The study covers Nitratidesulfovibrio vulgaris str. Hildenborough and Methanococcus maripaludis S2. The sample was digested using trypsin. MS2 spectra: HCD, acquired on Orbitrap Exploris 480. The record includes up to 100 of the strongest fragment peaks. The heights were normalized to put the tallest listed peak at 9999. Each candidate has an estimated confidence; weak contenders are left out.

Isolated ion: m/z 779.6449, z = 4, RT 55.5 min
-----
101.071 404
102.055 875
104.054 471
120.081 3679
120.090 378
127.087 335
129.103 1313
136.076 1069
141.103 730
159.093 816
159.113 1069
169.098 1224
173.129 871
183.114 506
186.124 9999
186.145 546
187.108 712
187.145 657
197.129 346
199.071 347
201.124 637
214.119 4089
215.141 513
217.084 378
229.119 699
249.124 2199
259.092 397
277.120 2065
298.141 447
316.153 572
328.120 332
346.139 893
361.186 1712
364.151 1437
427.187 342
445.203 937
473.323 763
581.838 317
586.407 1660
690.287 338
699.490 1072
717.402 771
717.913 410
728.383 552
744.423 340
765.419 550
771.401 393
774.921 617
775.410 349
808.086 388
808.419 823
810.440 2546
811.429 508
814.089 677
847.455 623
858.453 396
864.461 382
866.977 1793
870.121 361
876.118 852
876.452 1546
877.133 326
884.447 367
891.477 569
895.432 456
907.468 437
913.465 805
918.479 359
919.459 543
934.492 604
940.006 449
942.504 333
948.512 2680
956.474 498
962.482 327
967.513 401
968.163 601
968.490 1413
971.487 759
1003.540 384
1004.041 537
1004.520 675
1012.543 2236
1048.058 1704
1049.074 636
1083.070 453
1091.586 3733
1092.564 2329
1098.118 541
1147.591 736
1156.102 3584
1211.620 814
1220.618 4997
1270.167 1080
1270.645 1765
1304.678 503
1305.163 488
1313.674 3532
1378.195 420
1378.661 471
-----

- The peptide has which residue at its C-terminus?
  Lysine, symbol K.

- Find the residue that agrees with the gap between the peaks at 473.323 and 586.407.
  Taking the difference yields 113.084, in agreement with leucine or isoleucine (L/I), residue mass 113.084.

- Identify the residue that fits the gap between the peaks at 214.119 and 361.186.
  The residue matching the gap of 147.067 is phenylalanine (F), residue mass 147.068.

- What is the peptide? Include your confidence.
  1) NVFESVEESAQYIADRDYNWLIGRLK (firm)

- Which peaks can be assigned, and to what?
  [(101.071, "imm(Q)"), (102.055, "imm(E)"), (120.081, "imm(F)"), (129.103, "y1-H2O"), (136.076, "imm(Y)"), (159.093, "imm(W)"), (159.113, "SV-CO internal"), (169.098, "SV-H2O internal"), (186.124, "a2"), (187.108, "SV internal"), (199.071, "ES-H2O internal"), (201.124, "VE-CO internal"), (214.119, "b2"), (217.084, "ES internal"), (229.119, "VE internal"), (249.124, "FE-CO internal"), (259.092, "EE internal"), (277.120, "FE internal"), (298.141, "ESV-H2O internal"), (316.153, "ESV internal"), (346.139, "FES-H2O internal"), (361.186, "b3"), (364.151, "FES internal"), (473.323, "y4"), (581.838, "y9(2+)"), (586.407, "y5"), (699.490, "y6"), (717.402, "y11(2+)"), (774.921, "y12(2+)"), (810.440, "y13(2+)"), (814.089, "y20(3+)"), (866.977, "y14(2+)"), (876.118, "y22(3+)"), (876.452, "y22(3+)+i"), (940.006, "y15-NH3(2+)"), (948.512, "y15(2+)"), (968.163, "y24(3+)"), (968.490, "y24(3+)+i"), (1003.540, "y16-H2O(2+)"), (1004.041, "y16-NH3(2+)"), (1012.543, "y16(2+)"), (1048.058, "y17(2+)"), (1083.070, "y18-NH3(2+)"), (1091.586, "y18(2+)"), (1147.591, "y19-NH3(2+)"), (1156.102, "y19(2+)"), (1211.620, "y20-H2O(2+)"), (1220.618, "y20(2+)"), (1270.167, "y21(2+)"), (1304.678, "y22-H2O(2+)"), (1305.163, "y22-NH3(2+)"), (1313.674, "y22(2+)"), (1378.195, "y23(2+)")]

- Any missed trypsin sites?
  The number of missed sites is 2: after R16 and R24.